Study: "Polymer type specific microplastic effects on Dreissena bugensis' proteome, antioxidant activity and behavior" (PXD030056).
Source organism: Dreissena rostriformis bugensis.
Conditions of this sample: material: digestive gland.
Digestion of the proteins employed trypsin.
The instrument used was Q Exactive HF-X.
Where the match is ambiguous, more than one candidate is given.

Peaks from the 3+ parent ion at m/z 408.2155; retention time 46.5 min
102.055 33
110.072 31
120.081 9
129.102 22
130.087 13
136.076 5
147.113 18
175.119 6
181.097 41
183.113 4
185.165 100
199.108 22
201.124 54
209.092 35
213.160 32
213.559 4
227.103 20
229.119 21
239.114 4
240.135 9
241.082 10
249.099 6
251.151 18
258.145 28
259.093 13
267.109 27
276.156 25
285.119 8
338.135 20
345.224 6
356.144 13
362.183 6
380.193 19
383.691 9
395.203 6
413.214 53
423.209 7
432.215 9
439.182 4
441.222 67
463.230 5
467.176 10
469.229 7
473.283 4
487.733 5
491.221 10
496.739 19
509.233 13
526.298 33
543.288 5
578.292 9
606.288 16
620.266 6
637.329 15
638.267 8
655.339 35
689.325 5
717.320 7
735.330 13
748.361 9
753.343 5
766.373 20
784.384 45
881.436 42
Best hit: IVEPEELHEK (0.99)
Mods: none
Monoisotopic mass: 1221.6241 Da
Bond coverage: 8 of 9
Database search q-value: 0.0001
Neutral mass: 1221.625 Da
Stretches of unproven order: I1-V2
Marked peaks:
102.055 33 E immonium
110.072 31 H immonium
120.081 9 none
129.102 22 y1-H2O
130.087 13 y1-NH3
136.076 5 none
147.113 18 y1
175.119 6 none
181.097 41 none
183.113 4 none
185.165 100 a2
199.108 22 int(EP-CO)
201.124 54 int(VE-CO)
209.092 35 int(EP-H2O)
213.160 32 b2
213.559 4 none
227.103 20 int(EP)
229.119 21 int(VE)
239.114 4 int(HE-CO)
240.135 9 none
241.082 10 int(EE-H2O)
249.099 6 int(HE-H2O)
251.151 18 int(LH)
258.145 28 y2-H2O
259.093 13 int(EE)
267.109 27 int(HE)
276.156 25 y2
285.119 8 none
338.135 20 int(EPE-H2O)
345.224 6 none
356.144 13 int(EPE)
362.183 6 int(ELH-H2O)
380.193 19 int(ELH)
383.691 9 y6-H2O^2+
395.203 6 y3-H2O
413.214 53 y3
423.209 7 none
432.215 9 y7-H2O^2+
439.182 4 none
441.222 67 y7^2+
463.230 5 none
467.176 10 none
469.229 7 int(PEEL)
473.283 4 none
487.733 5 none
491.221 10 none
496.739 19 y8-H2O^2+
509.233 13 int(EELH)
526.298 33 y4
543.288 5 none
578.292 9 none
606.288 16 int(PEELH)
620.266 6 none
637.329 15 y5-H2O
638.267 8 none
655.339 35 y5
689.325 5 none
717.320 7 none
735.330 13 int(PEELHE)
748.361 9 none
753.343 5 none
766.373 20 y6-H2O
784.384 45 y6
881.436 42 y7